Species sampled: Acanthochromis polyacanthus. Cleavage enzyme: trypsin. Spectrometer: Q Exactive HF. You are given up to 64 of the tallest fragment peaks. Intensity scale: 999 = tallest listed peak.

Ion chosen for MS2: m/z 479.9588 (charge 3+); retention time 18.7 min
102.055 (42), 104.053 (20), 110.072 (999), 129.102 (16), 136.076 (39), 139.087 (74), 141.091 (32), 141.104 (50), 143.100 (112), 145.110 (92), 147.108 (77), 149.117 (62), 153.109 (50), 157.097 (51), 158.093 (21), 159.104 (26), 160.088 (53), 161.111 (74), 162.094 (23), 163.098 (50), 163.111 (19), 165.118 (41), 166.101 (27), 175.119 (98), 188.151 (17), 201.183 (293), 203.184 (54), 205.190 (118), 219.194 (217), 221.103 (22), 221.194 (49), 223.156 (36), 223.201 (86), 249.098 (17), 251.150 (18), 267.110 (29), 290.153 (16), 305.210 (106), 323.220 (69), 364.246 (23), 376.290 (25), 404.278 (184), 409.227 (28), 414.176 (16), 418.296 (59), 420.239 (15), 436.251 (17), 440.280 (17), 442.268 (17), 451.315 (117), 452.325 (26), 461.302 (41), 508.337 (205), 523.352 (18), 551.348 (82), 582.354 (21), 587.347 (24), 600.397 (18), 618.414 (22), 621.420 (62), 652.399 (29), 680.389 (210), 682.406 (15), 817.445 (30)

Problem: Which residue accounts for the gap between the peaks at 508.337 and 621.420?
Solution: The observed gap, 113.083, agrees with the residue mass of leucine or isoleucine (L/I), 113.084.

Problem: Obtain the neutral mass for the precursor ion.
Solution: It comes to 1436.855 Da, via (m/z − 1.00728) × 3.

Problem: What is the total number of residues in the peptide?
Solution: Residues: 7.

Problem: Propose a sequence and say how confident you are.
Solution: (itraq8)-VFEHIGK(itraq8)
ID confidence: almost certain, 99%
Close rivals: none close

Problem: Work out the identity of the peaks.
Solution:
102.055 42 immonium E
104.053 20 ?
110.072 999 immonium H
129.102 16 ?
136.076 39 ?
139.087 74 ?
141.091 32 ?
141.104 50 ?
143.100 112 ?
145.110 92 ?
147.108 77 ?
149.117 62 ?
153.109 50 ?
157.097 51 ?
158.093 21 ?
159.104 26 ?
160.088 53 ?
161.111 74 ?
162.094 23 ?
163.098 50 ?
163.111 19 ?
165.118 41 ?
166.101 27 ?
175.119 98 ?
188.151 17 ?
201.183 293 ?
203.184 54 ?
205.190 118 ?
219.194 217 ?
221.103 22 ?
221.194 49 ?
223.156 36 int HI-CO
223.201 86 ?
249.098 17 int EH-H2O
251.150 18 int HI
267.110 29 int EH
290.153 16 ?
305.210 106 tag ion
323.220 69 ?
364.246 23 ?
376.290 25 ?
404.278 184 b1
409.227 28 b4^2+
414.176 16 int FEH
418.296 59 ?
420.239 15 ?
436.251 17 ?
440.280 17 ?
442.268 17 ?
451.315 117 y1
452.325 26 ?
461.302 41 ?
508.337 205 y2
523.352 18 a2
551.348 82 b2
582.354 21 ?
587.347 24 ?
600.397 18 ?
618.414 22 ?
621.420 62 y3
652.399 29 a3
680.389 210 b3
682.406 15 ?
817.445 30 b4

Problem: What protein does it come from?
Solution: Catalase (CAT, P00432, Bos taurus), residues 99 to 105 (other genes whose proteins hold it: 2).

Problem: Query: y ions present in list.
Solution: y1, y2 and y3.